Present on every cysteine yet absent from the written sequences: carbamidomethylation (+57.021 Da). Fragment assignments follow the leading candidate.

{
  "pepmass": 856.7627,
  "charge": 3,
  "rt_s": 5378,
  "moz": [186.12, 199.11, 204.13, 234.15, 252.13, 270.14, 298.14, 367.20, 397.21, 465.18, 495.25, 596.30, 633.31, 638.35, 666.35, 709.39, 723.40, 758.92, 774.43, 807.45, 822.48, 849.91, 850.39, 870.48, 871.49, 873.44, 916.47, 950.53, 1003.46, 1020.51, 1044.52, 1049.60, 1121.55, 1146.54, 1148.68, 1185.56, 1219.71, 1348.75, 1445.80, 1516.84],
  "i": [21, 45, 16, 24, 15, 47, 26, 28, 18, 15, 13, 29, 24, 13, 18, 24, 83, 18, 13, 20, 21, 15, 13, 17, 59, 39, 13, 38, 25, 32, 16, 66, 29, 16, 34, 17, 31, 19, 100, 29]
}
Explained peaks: y14²⁺ at 849.91; b10 at 870.48; y7 at 873.44; y8 at 1020.51; y9 at 1121.55
ID: GLGSSLAGQVPYGM(ox)LTFGTYELYK - tentative, 60%; alternatively none of these - tentative, 40%

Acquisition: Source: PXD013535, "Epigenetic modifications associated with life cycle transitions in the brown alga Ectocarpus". The sample material stems from Ectocarpus siliculosus. Experimental condition: strain: Ec32; material: histones from isolated nuclei; extract: acid-extracted histones, SDS-PAGE gel band, protease digest. Enzyme: trypsin. Note that the data were acquired on Q Exactive HF-X with HCD fragmentation.